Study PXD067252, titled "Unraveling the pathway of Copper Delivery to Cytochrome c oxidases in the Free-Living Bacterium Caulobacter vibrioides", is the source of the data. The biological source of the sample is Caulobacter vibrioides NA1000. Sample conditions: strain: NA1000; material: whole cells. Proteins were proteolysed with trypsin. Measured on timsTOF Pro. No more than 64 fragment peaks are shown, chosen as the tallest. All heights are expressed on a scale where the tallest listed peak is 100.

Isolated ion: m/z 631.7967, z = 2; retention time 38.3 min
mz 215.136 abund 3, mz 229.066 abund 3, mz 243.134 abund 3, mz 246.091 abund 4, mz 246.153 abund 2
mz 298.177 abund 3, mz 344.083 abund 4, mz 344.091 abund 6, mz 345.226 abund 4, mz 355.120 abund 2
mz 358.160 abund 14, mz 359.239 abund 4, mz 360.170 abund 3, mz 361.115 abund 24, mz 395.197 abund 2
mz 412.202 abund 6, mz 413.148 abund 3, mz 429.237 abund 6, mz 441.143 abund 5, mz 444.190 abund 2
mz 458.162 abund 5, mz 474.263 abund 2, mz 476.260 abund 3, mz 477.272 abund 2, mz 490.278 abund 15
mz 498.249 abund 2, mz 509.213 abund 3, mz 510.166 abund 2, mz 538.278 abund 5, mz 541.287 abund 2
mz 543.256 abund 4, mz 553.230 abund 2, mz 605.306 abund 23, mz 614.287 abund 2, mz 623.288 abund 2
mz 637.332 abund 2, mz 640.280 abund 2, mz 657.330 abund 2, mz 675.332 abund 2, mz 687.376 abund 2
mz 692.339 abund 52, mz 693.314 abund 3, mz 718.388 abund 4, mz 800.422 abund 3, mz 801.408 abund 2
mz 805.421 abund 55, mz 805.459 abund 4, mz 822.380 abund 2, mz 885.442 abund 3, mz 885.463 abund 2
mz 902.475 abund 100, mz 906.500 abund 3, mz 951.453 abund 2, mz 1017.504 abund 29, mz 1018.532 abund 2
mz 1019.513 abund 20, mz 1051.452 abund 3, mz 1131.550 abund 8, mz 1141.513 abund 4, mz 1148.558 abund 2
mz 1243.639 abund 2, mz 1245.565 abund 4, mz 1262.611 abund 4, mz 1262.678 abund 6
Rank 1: MNDPLSDMIAR 99%
Theoretical neutral mass: 1261.5795 Da
Error: -0.5 ppm
Protein match: Small ribosomal subunit protein uS8 (rpsH, B8H4E8)
Protein positions: 3-13
Protein's organism: Caulobacter vibrioides
Neutral mass: 1261.579 Da
Peak annotations:
mz 215.136 abund 3 <unknown>, mz 229.066 abund 3 <b2-NH3>, mz 243.134 abund 3 <unknown>, mz 246.091 abund 4 <b2>, mz 246.153 abund 2 <y2>
mz 298.177 abund 3 <internal-PLS>, mz 344.083 abund 4 <unknown>, mz 344.091 abund 6 <b3-NH3>, mz 345.226 abund 4 <unknown>, mz 355.120 abund 2 <unknown>
mz 358.160 abund 14 <unknown>, mz 359.239 abund 4 <y3>, mz 360.170 abund 3 <unknown>, mz 361.115 abund 24 <b3>, mz 395.197 abund 2 <unknown>
mz 412.202 abund 6 <unknown>, mz 413.148 abund 3 <unknown>, mz 429.237 abund 6 <unknown>, mz 441.143 abund 5 <b4-NH3>, mz 444.190 abund 2 <unknown>
mz 458.162 abund 5 <b4>, mz 474.263 abund 2 <unknown>, mz 476.260 abund 3 <unknown>, mz 477.272 abund 2 <unknown>, mz 490.278 abund 15 <y4>
mz 498.249 abund 2 <unknown>, mz 509.213 abund 3 <unknown>, mz 510.166 abund 2 <unknown>, mz 538.278 abund 5 <unknown>, mz 541.287 abund 2 <unknown>
mz 543.256 abund 4 <unknown>, mz 553.230 abund 2 <unknown>, mz 605.306 abund 23 <y5>, mz 614.287 abund 2 <unknown>, mz 623.288 abund 2 <precursor-NH3 2+>
mz 637.332 abund 2 <unknown>, mz 640.280 abund 2 <b6-H2O>, mz 657.330 abund 2 <internal-PLSDMI>, mz 675.332 abund 2 <unknown>, mz 687.376 abund 2 <unknown>
mz 692.339 abund 52 <y6>, mz 693.314 abund 3 <unknown>, mz 718.388 abund 4 <unknown>, mz 800.422 abund 3 <unknown>, mz 801.408 abund 2 <unknown>
mz 805.421 abund 55 <y7>, mz 805.459 abund 4 <unknown>, mz 822.380 abund 2 <unknown>, mz 885.442 abund 3 <y8-NH3>, mz 885.463 abund 2 <unknown>
mz 902.475 abund 100 <y8>, mz 906.500 abund 3 <unknown>, mz 951.453 abund 2 <unknown>, mz 1017.504 abund 29 <y9>, mz 1018.532 abund 2 <unknown>
mz 1019.513 abund 20 <unknown>, mz 1051.452 abund 3 <unknown>, mz 1131.550 abund 8 <y10>, mz 1141.513 abund 4 <unknown>, mz 1148.558 abund 2 <unknown>
mz 1243.639 abund 2 <unknown>, mz 1245.565 abund 4 <unknown>, mz 1262.611 abund 4 <unknown>, mz 1262.678 abund 6 <unknown>